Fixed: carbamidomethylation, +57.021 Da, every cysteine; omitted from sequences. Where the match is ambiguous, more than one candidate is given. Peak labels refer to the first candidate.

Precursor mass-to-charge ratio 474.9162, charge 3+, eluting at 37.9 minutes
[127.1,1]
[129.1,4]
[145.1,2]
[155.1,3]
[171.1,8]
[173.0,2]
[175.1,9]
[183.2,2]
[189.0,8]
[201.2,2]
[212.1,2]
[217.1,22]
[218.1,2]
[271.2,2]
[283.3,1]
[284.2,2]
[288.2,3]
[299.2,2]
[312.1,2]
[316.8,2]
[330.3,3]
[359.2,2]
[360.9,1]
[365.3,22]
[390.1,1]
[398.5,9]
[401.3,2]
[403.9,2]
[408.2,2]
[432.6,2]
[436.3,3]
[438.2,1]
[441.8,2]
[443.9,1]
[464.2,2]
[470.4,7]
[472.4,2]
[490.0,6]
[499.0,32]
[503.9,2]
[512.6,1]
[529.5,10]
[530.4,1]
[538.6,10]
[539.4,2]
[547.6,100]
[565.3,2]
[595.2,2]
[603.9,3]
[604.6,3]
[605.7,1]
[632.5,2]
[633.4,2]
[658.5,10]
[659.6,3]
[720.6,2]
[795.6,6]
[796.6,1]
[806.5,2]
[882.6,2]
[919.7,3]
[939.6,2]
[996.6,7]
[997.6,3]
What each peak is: 175.1 (y1); 288.2 (y2); 401.3 (y3); 201.2 (y3^2); 529.5 (y4); 658.5 (y5); 795.6 (y6); 398.5 (y6^2); 441.8 (y7^2); 470.4 (y8^2); 996.6 (y9); 499.0 (y9^2); 547.6 (y10^2); 365.3 (y10^3); 603.9 (y11^2); 217.1 (b2); 330.3 (b3); 490.0 (y9-18^2); 538.6 (y10-18^2); 189.0 (a2); 530.4 (y4 isotope); 659.6 (y5 isotope); 796.6 (y6 isotope); 997.6 (y9 isotope)
Peptide candidates: {"TDLPGGSHEQLIR": 0.99}
Modifications: none
Formula: C60H99N19O21
Mass error: +0.3 ppm
Bond coverage: 11 of 12
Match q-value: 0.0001
Measured neutral mass: 1421.727 Da
Order not shown by the fragments: T1-D2

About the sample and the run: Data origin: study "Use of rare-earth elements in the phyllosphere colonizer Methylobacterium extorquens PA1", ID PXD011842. The sample is from Methylorubrum extorquens PA1. Sample conditions: strain: PA1; material: bacterial cells. Peptides were produced with trypsin as the protease. The instrument was Orbitrap Fusion, and the fragmentation method was HCD. Expect fragment mass errors of up to 0.5 m/z.